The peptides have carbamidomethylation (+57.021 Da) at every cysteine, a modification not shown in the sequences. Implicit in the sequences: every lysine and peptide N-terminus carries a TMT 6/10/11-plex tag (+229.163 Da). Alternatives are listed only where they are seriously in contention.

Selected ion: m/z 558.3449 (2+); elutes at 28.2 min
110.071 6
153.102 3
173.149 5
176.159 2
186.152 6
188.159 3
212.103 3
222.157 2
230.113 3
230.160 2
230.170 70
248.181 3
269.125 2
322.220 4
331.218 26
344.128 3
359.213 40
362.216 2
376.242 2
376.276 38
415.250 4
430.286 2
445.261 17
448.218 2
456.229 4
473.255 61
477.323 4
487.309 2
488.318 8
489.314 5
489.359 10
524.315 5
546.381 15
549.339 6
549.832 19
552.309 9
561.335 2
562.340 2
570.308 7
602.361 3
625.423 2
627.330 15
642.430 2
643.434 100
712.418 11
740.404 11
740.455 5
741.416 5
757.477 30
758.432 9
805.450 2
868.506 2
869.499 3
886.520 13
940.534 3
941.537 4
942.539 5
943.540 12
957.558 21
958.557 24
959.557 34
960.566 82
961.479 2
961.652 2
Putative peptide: EGAVGPK [very weak]
Measured neutral mass: 1114.675 Da
Annotation: 376.276 is y1, 757.477 is y6, 359.213 is b1, 740.404 is b6, 740.455 is y6-NH3, 331.218 is a1, 712.418 is a6, 549.339 is parent-H2O++, 549.832 is parent-NH3++, 230.170 is intact tag

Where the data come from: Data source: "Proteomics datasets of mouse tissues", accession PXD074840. Sample from Mus musculus. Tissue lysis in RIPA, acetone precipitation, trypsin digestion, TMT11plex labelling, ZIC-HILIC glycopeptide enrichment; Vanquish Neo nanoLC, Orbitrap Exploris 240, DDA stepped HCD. Recorded for this sample: strain: C57BL/6N; sex: male and female mixed in TMT set. Digest: trypsin. Fragment spectra were generated by HCD and measured on Orbitrap Exploris 240.